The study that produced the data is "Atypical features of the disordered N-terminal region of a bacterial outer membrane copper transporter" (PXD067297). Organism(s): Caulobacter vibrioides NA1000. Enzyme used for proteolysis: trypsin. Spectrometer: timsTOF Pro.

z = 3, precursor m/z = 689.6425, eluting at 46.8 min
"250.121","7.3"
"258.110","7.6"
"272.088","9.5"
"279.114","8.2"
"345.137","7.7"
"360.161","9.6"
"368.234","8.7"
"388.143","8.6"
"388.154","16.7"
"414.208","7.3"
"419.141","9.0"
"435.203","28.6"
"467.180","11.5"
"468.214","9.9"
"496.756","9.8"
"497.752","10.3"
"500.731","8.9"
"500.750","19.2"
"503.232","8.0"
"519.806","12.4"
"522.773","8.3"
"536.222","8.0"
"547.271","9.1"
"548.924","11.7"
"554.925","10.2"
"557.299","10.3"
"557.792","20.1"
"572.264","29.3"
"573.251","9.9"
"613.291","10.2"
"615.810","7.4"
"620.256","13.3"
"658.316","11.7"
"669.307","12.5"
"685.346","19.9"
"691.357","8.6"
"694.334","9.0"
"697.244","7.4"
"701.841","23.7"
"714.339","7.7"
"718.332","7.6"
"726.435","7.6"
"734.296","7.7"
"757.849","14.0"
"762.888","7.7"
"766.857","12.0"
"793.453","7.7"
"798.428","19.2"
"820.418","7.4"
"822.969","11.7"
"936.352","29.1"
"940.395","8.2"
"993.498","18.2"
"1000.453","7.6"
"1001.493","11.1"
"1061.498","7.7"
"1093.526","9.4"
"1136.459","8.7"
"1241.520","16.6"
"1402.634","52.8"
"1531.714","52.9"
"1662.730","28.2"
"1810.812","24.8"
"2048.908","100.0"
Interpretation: QEFMESSDLSDIIHEMR
Estimated confidence: very high
Runners-up: -
Modifications: none
Elemental formula: C86H135N23O32S2
Monoisotopic mass: 2065.9085 Da
Error: -1.4 ppm
Explained intensity: 37%
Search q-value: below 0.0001
Protein's organism: Caulobacter vibrioides
Labelled peaks:
b2: 258.110
b3-NH3: 388.154
internal ESSD: 419.141
y3: 435.203
y8^2: 500.750
b4: 536.222
y14^3: 554.925
y9^2: 557.299
y4: 572.264
y11^2: 658.316
y5: 685.346
y12^2: 701.841
b6-H2O: 734.296
y13-NH3^2: 757.849
y6: 798.428
b8-H2O: 936.352
b10-H2O: 1136.459
y13: 1531.714
y14: 1662.730